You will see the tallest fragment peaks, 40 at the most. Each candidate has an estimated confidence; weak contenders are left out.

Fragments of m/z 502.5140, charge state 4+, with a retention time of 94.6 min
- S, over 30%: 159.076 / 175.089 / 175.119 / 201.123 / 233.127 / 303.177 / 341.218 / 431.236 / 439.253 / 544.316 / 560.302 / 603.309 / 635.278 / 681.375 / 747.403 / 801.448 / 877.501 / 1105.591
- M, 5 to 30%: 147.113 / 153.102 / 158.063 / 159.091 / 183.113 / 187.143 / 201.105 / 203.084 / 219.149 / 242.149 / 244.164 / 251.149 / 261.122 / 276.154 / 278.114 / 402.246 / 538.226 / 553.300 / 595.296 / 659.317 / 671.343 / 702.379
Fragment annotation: 175.119 [y(1) +R] | 303.177 [y(2) +Q] | 431.236 [y(3) +Q] | 544.316 [y(4) +L] | 681.375 [y(5) +H] | 877.501 [y(7) +PV] | 439.253 [y(7) 2+] | 1105.591 [y(9) +PM] | 553.300 [y(9) 2+] | 233.127 [internal-PY-CO] | 242.149 [internal-LQ] | 251.149 [internal-IH] | 261.122 [internal-PY]
Putative peptide: IPYYN(deam)IHPMPVHLQQR
Probability correct: 0.45
Alternative assignments: IPYYNIHPMPVHLQQR picked at isotope +1 [0.45]
Deamidation and a 13C precursor both add about 1 Da.
Protein: GDH/6PGL endoplasmic bifunctional protein (H6PD, O95479)
Protein positions: 646-661
Protein's organism: Homo sapiens

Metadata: The sample was taken from Homo sapiens. Recorded for this sample: material: colon mucosa biopsy; clinical group: rheumatoid arthritis, gastrointestinal healthy; method: label-free LC-MS/MS, Q Exactive Plus, positive DDA. The proteins underwent trypsin digestion. Which fragmentation method? HCD.